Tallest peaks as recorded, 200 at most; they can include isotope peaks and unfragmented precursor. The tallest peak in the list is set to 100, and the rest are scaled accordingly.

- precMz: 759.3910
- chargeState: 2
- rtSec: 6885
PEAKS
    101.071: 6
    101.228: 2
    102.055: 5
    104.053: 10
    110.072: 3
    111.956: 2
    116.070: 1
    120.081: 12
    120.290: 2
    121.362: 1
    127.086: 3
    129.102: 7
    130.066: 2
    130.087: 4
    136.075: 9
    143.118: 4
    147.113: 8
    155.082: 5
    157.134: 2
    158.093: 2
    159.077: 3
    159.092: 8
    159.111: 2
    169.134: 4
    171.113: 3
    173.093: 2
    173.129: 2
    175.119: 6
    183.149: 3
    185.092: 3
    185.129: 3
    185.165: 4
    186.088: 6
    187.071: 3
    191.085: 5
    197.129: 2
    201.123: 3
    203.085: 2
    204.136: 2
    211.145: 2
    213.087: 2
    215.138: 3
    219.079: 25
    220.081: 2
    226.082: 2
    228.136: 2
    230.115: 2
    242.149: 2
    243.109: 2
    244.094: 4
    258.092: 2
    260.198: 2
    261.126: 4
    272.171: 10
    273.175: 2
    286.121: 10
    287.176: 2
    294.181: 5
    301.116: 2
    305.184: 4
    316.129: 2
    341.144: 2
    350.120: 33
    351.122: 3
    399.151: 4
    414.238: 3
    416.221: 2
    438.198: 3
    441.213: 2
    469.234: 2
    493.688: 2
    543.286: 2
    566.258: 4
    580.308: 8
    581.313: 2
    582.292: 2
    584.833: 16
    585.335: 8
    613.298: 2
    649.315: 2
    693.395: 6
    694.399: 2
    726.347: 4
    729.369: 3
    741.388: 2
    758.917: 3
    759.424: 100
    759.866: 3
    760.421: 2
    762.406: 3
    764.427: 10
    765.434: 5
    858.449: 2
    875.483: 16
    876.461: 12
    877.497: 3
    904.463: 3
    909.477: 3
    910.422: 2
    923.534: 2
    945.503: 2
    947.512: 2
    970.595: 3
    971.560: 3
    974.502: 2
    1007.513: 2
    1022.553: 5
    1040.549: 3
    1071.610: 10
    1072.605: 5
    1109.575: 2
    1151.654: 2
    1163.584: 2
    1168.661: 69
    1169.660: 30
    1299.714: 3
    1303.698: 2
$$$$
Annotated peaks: 102.055 is Imm-E; 104.053 is Imm-M; 120.081 is Imm-F; 129.102 is y1-18; 130.087 is y1-17; 147.113 is y1; 155.082 is b2-64; 169.134 is internal PV-28; 191.085 is a2; 197.129 is internal PV; 203.085 is internal AM; 219.079 is b2; 220.081 is b2 iso1; 260.198 is y2; 286.121 is b3-64; 294.181 is internal PPV; 350.120 is b3; 351.122 is b3 iso1; 584.833 is y10^2+; 585.335 is y10^2+ iso1; 649.315 is internal PPVPEE; 858.449 is y7-17; 875.483 is y7; 1071.610 is y9; 1072.605 is y9 iso1; 1168.661 is y10; 1169.660 is y10 iso1; 1299.714 is y11
Possible sequences:
1) M(ox)AMPPVPEELFLK - 0.98
Modified residues: oxidation on M1 | Molecular formula: C70H112N14O19S2 | Monoisotopic mass: 1516.7670 Da | Precursor error: +0.3 ppm | Explained intensity: 45% | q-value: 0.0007 | Observed mass: 1516.767 Da

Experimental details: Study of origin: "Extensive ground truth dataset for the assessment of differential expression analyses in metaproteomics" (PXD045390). Cleaved with trypsin. For these measurements the instrument was Orbitrap Exploris 480 and fragmentation was done by HCD.